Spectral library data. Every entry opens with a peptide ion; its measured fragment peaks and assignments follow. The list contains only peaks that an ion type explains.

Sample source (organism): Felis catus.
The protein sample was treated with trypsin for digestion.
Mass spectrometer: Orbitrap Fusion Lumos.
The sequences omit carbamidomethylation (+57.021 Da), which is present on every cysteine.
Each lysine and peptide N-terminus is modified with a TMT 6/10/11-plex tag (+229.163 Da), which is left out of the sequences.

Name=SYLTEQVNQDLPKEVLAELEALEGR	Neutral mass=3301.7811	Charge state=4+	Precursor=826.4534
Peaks
(101.070,68) immonium Q
(102.054,99) immonium E
(175.118,57) y1
(230.169,142) tag ion
(232.139,236) y2
(240.097,92) internal EQ-H2O
(243.108,75) internal NQ
(244.092,64) internal QD
(258.107,52) internal EQ
(314.170,53) internal LAE
(358.135,139) internal NQD
(361.182,126) y3
(474.266,159) y4
(480.264,251) b2
(545.303,334) y5
(584.359,167) internal PKE
(593.348,443) b3
(674.345,338) y6
(676.385,233) b4-H2O
(683.427,192) internal DLPK
(694.396,432) b4
(697.443,54) internal LPKE
(787.429,233) y7
(795.444,69) a5
(796.510,163) internal PKEVL
(805.428,86) b5-H2O
(823.438,509) b5
(867.549,84) internal PKEVLA
(892.009,1000) y14++
(916.471,252) y8
(923.501,116) a6
(933.487,67) b6-H2O
(948.552,488) y15++
(951.496,805) b6
(987.508,342) y9
(1006.065,322) y16++
(1050.564,316) b7
(1052.569,108) b14++
(1061.582,133) y17-NH3++
(1070.093,175) y17++
(1100.592,241) y10
(1118.604,99) y18-NH3++
(1127.116,347) y18++
(1158.643,61) b16++
(1164.609,126) b8
(1176.649,93) y19++
(1199.661,91) y11
(1258.683,90) b18++
(1390.664,54) b10-NH3
(1407.691,89) b10
Conf.: 0.99

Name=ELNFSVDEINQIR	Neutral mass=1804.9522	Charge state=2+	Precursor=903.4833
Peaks
(158.092,86) y1-NH3
(175.118,480) y1
(230.169,779) tag ion
(243.108,122) internal NQ
(245.076,142) internal DE
(271.175,98) y2-NH3
(288.202,76) y2
(331.216,497) a1
(356.192,111) internal INQ
(359.211,1000) b1
(444.300,196) a2
(472.295,421) b2
(513.276,112) y4-NH3
(530.302,82) y4
(558.341,118) a3
(586.338,482) b3
(643.385,271) y5
(705.411,153) a4
(733.405,265) b4
(772.428,815) y6
(802.427,76) b5-H2O
(820.436,260) b5
(887.456,161) y7
(919.502,173) b6
(986.518,113) y8
(987.525,123) y8 M+1
(1034.531,388) b7
(1073.555,203) y9
(1163.570,288) b8
(1220.626,145) y10
(1276.657,68) b9
(1334.665,156) y11
(1447.742,131) y12
Conf.: 0.99